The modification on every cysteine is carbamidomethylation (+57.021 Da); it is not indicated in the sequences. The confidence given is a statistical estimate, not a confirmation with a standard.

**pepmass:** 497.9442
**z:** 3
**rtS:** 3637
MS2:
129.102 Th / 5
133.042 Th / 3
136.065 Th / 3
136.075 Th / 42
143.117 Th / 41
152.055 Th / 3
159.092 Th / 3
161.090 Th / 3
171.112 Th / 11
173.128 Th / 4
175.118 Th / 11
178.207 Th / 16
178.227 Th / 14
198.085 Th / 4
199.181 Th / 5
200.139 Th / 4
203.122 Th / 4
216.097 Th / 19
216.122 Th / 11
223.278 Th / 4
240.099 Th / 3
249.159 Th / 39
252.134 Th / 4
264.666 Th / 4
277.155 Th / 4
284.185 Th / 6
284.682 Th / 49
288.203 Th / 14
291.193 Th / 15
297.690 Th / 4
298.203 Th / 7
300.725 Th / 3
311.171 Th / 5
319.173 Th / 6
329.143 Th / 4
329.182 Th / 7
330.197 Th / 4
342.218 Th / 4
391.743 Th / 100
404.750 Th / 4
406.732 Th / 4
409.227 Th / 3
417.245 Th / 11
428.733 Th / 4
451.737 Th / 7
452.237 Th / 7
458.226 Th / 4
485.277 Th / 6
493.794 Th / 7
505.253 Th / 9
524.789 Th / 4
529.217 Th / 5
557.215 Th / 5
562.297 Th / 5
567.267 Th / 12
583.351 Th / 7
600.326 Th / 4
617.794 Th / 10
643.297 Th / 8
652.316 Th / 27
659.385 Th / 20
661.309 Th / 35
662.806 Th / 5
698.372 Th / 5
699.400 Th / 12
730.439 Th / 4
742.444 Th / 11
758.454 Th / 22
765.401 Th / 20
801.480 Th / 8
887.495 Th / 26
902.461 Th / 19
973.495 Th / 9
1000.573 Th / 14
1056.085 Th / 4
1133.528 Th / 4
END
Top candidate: YITNLEVK(+114.04)ELR - very likely, 90%; alternatively YLTNLEVK(+114.04)ELR - long shot, 5%
The I/L forms fit the peaks equally well.
Modified residues: a diglycine remnant of ubiquitin on K8
Molecular formula: C66H110N18O21
Monoisotopic mass: 1490.8093 Da
Precursor error: +1.0 ppm
Share of listed intensity explained: 26%
Bonds covered: 8 of 10
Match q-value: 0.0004
Neutral mass: 1490.811 Da
Residues the ladder does not order: Y1-I2, T3-N4
Fragment assignments, taking the likeliest candidate: 136.075 (immonium Y), 175.118 (y1), 249.159 (a2), 277.155 (b2), 288.203 (y2), 311.171 (int. ITN-H2O), 329.182 (int. ITN), 330.197 (y4++), 417.245 (y3), 458.226 (int. TNLE), 659.385 (y4), 758.454 (y5), 887.495 (y6), 1000.573 (y7)

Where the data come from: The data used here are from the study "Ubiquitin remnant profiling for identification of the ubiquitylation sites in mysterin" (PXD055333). The sample comes from Homo sapiens. Sample conditions: strain: HEK293T; material: cells; genotype: mysterin RZ finger mutant (H4509A) overexpression; extract: K-ε-GG ubiquitin remnant peptide enrichment. Proteins were digested with trypsin. Mass spectrometer Orbitrap Fusion Lumos, fragmentation HCD.